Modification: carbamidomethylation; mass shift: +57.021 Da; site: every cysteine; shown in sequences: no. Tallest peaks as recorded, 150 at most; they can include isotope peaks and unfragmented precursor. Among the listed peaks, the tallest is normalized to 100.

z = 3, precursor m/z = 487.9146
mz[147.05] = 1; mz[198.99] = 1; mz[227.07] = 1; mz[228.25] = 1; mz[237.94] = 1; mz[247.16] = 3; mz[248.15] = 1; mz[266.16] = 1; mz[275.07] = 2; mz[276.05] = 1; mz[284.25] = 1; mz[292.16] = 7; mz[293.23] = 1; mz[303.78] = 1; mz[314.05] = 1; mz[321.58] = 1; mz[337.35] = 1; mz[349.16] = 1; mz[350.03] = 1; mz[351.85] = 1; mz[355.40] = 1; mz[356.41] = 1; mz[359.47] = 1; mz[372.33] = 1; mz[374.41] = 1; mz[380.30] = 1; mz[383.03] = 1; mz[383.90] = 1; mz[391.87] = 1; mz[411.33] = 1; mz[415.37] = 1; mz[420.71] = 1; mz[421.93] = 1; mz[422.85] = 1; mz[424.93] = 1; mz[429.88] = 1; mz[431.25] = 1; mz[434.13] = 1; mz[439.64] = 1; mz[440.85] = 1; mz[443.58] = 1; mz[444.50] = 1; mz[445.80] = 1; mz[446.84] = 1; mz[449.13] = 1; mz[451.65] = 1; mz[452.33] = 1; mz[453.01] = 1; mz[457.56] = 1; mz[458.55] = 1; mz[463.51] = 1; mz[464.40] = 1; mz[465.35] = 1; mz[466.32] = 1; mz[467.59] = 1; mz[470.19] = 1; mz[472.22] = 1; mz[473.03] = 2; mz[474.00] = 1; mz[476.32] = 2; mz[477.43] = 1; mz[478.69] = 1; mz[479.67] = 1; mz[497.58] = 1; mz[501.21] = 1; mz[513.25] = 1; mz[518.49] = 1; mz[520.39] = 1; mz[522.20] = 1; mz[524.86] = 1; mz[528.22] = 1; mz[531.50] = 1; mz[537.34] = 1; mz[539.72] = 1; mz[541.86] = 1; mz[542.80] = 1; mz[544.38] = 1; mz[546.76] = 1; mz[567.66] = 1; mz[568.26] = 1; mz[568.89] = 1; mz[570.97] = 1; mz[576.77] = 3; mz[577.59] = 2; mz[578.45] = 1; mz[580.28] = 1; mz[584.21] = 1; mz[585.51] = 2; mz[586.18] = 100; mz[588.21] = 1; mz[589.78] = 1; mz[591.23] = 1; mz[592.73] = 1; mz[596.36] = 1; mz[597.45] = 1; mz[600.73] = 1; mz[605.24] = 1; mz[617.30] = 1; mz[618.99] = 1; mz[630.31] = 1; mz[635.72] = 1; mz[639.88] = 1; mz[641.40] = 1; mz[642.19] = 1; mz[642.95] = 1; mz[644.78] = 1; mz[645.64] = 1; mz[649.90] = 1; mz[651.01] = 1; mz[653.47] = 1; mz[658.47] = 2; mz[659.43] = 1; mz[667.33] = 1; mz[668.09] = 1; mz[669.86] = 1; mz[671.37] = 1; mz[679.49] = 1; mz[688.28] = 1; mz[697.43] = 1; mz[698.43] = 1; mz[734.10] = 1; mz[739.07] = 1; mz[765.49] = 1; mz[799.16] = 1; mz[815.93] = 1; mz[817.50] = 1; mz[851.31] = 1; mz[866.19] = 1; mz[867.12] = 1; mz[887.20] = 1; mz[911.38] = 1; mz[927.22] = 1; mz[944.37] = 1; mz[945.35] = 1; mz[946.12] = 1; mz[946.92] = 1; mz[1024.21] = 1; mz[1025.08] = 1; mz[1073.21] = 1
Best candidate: YKPESCTLQAHK - 90%
Elemental formula: C63H100N18O20S
Theoretical neutral mass: 1460.7082 Da
Matched intensity: 69%
Bonds covered: 2 of 11
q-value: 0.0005
Source protein: peptidylprolyl isomerase (Os01g0915800, A0A0P0VC02)
Stretches of unproven order: Y1-K2, P3-H11
Annotation: b_2-NH3 (275.07) | b_2 (292.16) | y_10-H2O++ (576.77) | y_10++ (586.18) | b_11++ (658.47)

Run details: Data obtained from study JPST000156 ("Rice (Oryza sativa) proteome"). Species sampled: Oryza sativa. Sample conditions: material: undifferentiated cultured cells; extract: tryptic digest; fraction: IEF fraction 5. Peptides were generated by digestion with trypsin. The measurements were made on LTQ Orbitrap. The fragment scans are low resolution (about ±0.5 m/z).